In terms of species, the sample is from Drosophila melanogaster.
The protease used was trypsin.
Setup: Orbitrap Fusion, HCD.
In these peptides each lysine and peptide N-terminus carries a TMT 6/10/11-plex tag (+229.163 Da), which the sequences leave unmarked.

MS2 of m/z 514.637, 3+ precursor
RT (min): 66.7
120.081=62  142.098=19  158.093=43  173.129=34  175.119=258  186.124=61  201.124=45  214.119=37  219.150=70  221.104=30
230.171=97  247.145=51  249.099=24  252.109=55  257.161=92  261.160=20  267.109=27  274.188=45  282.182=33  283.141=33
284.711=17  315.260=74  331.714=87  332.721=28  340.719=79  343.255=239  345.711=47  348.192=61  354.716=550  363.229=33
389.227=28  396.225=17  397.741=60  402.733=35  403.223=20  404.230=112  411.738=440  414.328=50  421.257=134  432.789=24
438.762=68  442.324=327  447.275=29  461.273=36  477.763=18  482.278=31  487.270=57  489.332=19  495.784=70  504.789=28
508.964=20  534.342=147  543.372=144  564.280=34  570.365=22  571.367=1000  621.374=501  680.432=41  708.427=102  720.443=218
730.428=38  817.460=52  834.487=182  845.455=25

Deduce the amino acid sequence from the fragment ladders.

The precursor sits at m/z 514.637 with charge 3+, so the neutral mass is 1540.889 Da.

Series: y; read from: C-terminus; start: water plus a proton (19.018):
y1 175.119: +156.101 = R
y2 274.188: +99.069 = V
y3 421.257: +147.069 = F
y4 534.342: +113.085 = L/I
y5 621.374: +87.032 = S
y6 720.443: +99.069 = V
y7 834.487: +114.044 = N
Spacing between the final y ion and MH+: 707.41 = residues left unassigned

Beginning at a proton (1.007), read the b ions from the N-terminus:
b1 343.255: +342.248 = L/I with the terminal +229.16
b2 442.324: +99.069 = V
b3 571.367: +129.043 = E
b4 708.427: +137.060 = H

The sequence assigned to this spectrum is LVEHNVSIFVR, and its computed mass is 1540.893 Da. These steps cannot tell L from I.

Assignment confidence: 99%
Fragment ions: 571.37: b3, 354.72: b4²⁺, 621.37: y5, 411.74: b5²⁺, 442.32: b2, 175.12: y1, 343.26: b1, 720.44: y6, 834.49: y7, 534.34: y4, 543.37: a3, 421.26: y3, 404.23: y3-NH3, 708.43: b4, 230.17: whole tag, 257.16: y2-NH3, 315.26: a1, 495.78: b7-H2O²⁺, 219.15: FV-CO internal, 120.08: immonium F, 348.19: SIF internal, 186.12: NV-CO internal, 252.11: HN internal, 817.46: y7-NH3, 247.15: FV internal, 414.33: a2, 345.71: b4-H2O²⁺, 201.12: SI internal, 274.19: y2, 158.09: y1-NH3, 680.43: a4, 214.12: NV internal, 461.27: b6²⁺, 402.73: b5-H2O²⁺, 173.13: SI-CO internal, 504.79: b7²⁺, 267.11: EH internal, 249.10: EH-H2O internal, 261.16: IF internal, 508.96: prec-NH3³⁺, 403.22: b5-NH3²⁺, 477.76: y8-NH3²⁺